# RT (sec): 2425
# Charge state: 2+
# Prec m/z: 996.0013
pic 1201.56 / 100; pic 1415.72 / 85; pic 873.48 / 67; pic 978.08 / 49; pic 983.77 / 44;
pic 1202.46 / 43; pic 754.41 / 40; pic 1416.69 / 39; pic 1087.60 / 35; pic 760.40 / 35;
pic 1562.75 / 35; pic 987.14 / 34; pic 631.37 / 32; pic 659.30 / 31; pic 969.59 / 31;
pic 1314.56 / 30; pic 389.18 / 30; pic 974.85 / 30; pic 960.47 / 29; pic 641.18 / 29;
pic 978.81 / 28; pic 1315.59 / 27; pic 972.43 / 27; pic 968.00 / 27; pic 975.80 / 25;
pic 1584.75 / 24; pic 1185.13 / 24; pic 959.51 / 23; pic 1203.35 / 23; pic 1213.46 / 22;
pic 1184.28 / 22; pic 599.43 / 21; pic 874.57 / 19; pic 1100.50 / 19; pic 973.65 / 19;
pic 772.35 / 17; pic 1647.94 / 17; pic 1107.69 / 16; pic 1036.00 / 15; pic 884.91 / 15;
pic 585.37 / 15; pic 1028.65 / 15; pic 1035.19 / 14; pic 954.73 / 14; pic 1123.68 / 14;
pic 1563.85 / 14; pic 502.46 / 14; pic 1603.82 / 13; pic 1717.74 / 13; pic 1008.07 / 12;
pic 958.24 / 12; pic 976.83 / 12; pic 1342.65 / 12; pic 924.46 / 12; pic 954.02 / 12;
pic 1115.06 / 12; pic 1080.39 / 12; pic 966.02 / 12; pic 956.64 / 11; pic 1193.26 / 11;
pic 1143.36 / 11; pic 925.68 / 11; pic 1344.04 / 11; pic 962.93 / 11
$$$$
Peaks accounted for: 389.18 -> y3, 631.37 -> y5, 659.30 -> b6-H2O, 760.40 -> y6, 772.35 -> b7-H2O, 873.48 -> y7, 874.57 -> y7 M+1, 972.43 -> y8, 987.14 -> parent-H2O^2, 1087.60 -> y9, 1100.50 -> b10-H2O, 1201.56 -> y10, 1202.46 -> y10 M+1, 1314.56 -> y11, 1315.59 -> y11 M+1, 1342.65 -> b12-H2O, 1415.72 -> y12, 1416.69 -> y12 M+1, 1562.75 -> y13, 1563.85 -> y13 M+1, 1584.75 -> b14-H2O
Proposed sequence: EEGLFTINDVLEEINQK [very strong]
Formula: C87H139N21O32 | Calculated mass: 1989.9895 Da | Error: -0.7 ppm | Intensity explained: 48% | Backbone bonds with an ion: 10 of 16 | Observed mass: 1989.988 Da

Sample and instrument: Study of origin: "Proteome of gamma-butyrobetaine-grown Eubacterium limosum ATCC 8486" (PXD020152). Sample: Eubacterium limosum. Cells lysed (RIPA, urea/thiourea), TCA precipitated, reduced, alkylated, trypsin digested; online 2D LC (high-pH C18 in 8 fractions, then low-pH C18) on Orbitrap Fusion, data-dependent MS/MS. Experimental condition: strain: ATCC 8486; genome: CP019962.1; material: cells; treatment: gamma-butyrobetaine as growth substrate; dose: 50 mM; medium: defined anaerobic low salt medium. Enzyme used for proteolysis: trypsin. Instrument = Orbitrap Fusion. Fragment masses are of low resolution, good to about 0.5 m/z.